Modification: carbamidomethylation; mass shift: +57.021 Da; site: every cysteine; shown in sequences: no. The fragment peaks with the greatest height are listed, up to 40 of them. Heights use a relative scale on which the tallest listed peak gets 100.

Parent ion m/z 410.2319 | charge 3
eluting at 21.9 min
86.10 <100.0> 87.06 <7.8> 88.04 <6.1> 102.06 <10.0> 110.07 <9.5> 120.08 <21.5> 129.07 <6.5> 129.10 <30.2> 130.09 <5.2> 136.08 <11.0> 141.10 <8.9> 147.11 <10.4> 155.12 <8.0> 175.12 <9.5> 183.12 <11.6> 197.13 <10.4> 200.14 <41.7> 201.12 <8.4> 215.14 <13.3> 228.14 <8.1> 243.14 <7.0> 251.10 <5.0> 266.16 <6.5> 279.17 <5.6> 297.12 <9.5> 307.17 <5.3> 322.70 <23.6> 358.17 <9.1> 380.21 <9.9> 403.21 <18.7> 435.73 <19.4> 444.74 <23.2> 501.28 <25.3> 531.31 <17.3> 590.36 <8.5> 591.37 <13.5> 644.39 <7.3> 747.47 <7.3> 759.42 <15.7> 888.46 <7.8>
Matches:
* DELQVIKGNGR (prob. 0.99)
Modified residues: none
Formula: C51H89N17O18
Error: +13.6 ppm
Matched intensity: 37%
Bonds covered: 5 of 10
Protein: E3 ubiquitin-protein ligase RNF25 (RNF25, Q96BH1)
Species: Homo sapiens
Residues whose order the peaks leave open: D1-L3, Q4-V5, G8-G10
Ions assigned:
ion	m/z
immonium L/I	86.10
immonium N	87.06
a_1	88.04
immonium E	102.06
y_1	175.12
y_5++	266.16
y_6++	322.70
b_3	358.17
y_4	403.21
y_5	531.31
y_6	644.39

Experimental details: Biological source: Homo sapiens. Sample details: strain: HK-2; material: cells. The protease used was trypsin. Mass spectrometer Q Exactive, fragmentation HCD.